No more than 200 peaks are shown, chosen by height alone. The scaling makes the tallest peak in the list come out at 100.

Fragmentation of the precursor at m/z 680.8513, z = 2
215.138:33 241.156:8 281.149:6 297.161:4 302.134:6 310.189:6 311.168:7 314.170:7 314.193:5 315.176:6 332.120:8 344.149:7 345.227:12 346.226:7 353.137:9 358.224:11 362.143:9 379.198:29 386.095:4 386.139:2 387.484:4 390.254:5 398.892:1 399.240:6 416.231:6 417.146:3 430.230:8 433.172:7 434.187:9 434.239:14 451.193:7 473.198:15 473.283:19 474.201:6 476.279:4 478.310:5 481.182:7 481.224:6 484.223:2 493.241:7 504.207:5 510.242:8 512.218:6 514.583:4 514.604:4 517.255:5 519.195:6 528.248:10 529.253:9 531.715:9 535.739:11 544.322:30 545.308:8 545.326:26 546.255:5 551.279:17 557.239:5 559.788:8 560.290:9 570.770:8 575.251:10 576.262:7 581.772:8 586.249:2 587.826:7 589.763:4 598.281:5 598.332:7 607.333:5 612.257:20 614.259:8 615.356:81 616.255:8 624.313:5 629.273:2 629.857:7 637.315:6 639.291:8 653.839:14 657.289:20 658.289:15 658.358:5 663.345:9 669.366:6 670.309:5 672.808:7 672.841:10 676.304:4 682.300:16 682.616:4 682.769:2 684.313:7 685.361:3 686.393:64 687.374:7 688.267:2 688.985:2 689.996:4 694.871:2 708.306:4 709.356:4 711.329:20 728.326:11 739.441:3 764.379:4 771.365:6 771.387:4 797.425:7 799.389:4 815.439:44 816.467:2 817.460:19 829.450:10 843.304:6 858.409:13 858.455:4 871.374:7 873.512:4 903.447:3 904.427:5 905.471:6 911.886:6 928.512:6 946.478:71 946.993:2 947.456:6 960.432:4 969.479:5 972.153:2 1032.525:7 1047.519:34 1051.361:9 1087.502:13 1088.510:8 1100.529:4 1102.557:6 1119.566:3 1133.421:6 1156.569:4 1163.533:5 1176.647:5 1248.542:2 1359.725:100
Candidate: ELATMEAAAQAVR [99%]
Chemical formula: C56H97N17O20S
Calculated monoisotopic mass: 1359.6816 Da
Mass error: +4.7 ppm
Cleavages seen: 10 of 12
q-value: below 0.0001
Source protein: Phosphoenolpyruvate carboxylase (ppc, Q9A871)
Protein positions: 473-485
Species: Caulobacter vibrioides
Residues the ladder does not order: E1-L2, V12-R13
Fragment matches:
m/z 345.227: y3
m/z 473.283: y4
m/z 544.322: y5
m/z 615.356: y6
m/z 686.393: y7
m/z 815.439: y8
m/z 946.478: y9
m/z 1047.519: y10
m/z 559.788: y11++
m/z 314.170: b3
m/z 546.255: b5
m/z 1087.502: b11
m/z 598.332: y6-NH3
m/z 669.366: y7-NH3
m/z 797.425: y8-H2O
m/z 551.279: y11-NH3++
m/z 607.333: y12-H2O++
m/z 528.248: b5-H2O
m/z 657.289: b6-H2O
m/z 728.326: b7-H2O
m/z 215.138: a2
m/z 433.172: internal ATME
m/z 560.290: y11++ M+1
m/z 658.289: b6-H2O M+1
m/z 1088.510: b11 M+1

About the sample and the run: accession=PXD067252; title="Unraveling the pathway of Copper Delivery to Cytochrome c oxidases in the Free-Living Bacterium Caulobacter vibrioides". The material is from Caulobacter vibrioides NA1000. Sample conditions: strain: NA1000; material: whole cells. Peptides were produced with trypsin as the protease. These spectra were measured on timsTOF Pro.